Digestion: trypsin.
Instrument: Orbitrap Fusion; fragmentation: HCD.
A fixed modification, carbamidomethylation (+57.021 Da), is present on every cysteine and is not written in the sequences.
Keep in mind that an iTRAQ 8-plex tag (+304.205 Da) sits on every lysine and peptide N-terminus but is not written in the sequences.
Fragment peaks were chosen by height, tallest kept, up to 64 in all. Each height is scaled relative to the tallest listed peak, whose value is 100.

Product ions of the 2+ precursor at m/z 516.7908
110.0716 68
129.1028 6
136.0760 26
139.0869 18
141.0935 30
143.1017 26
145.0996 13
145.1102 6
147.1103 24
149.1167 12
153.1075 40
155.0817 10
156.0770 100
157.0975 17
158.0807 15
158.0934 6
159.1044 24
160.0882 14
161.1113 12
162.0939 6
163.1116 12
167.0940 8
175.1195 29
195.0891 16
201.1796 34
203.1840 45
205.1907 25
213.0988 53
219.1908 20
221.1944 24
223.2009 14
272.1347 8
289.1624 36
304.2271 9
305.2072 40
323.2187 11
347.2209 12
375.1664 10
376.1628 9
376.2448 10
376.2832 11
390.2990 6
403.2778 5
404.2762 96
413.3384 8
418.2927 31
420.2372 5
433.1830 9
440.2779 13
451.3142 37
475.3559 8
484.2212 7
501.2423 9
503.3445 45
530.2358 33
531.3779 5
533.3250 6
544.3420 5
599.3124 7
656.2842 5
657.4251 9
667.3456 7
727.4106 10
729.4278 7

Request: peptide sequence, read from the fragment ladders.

Precursor record: m/z 516.7908 | charge 2+ | neutral mass 1031.567 Da.

y series, read from the C-terminus, beginning at water plus a proton (19.018):
y1 156.0770: +137.0592 = H
y2 213.0988: +57.0218 = G
y3 376.1628: +163.0640 = Y
y4 433.1830: +57.0202 = G
y5 530.2358: +97.0528 = P
Beyond the last y ion, up to the whole peptide (MH+): 502.34 = a gap consistent with V + V, after taking off the terminal +304.21

In the b series, reading runs from the N-terminus and begins at a proton (1.007):
b2 503.3445: +502.3372 = a gap consistent with V + V, after taking off the terminal +304.21
b4 657.4251: +154.0806 = possibly G + P (order not shown)
End of the b ladder to MH+ - H2O: 357.14 = a gap, not read here

Reading, N- to C-terminus: {502.3372}PGYGH (unresolved stretches are given as masses).

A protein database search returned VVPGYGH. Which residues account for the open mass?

502.3372: (itraq8)-VV, 502.342 by calculation
The whole peptide comes to 1031.571 Da, against 1031.567 measured.

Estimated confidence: almost certain, 99%
Fragment annotation: [(156.0770, "y1"), (213.0988, "y2"), (376.1628, "y3"), (433.1830, "y4"), (530.2358, "y5"), (503.3445, "b2"), (657.4251, "b4"), (195.0891, "y2-H2O"), (376.2832, "a1"), (475.3559, "a2"), (375.1664, "internal-PGYG"), (110.0716, "immonium H"), (136.0760, "immonium Y")]